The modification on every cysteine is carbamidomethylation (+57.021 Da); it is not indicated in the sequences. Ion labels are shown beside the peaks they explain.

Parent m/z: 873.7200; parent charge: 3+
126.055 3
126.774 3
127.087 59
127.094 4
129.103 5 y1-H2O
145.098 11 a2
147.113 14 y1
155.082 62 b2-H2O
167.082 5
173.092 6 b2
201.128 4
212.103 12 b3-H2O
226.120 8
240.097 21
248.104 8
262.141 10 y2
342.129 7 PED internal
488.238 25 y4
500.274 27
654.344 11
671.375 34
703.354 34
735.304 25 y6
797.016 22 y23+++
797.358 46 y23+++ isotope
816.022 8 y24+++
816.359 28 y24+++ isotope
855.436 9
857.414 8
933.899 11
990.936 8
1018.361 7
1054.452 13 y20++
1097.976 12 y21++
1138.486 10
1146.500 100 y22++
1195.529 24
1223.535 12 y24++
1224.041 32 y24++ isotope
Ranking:
* ATGPPSQNSNIGTGRGSEGDCSPEDK picked at isotope +1, probability 0.90
Modifications: only the fixed ones
Molecular formula: C102H164N34O45S
Monoisotopic mass: 2617.1311 Da
Matched intensity: 60%
Cleavages seen: 9 of 25
Source protein: G patch domain-containing protein 8 (GPATCH8, Q9UKJ3)
Observed mass: 2618.138 Da (M+1 peak)
Stretches of unproven order: A1-T2, Q7-D20, C21-S22, P23-E24

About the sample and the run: Source species: Homo sapiens. Recorded for this sample: strain: HEK293T; material: cells; method: Q Exactive, data-dependent MS/MS. The digestion used trypsin. Spectra were acquired by HCD fragmentation.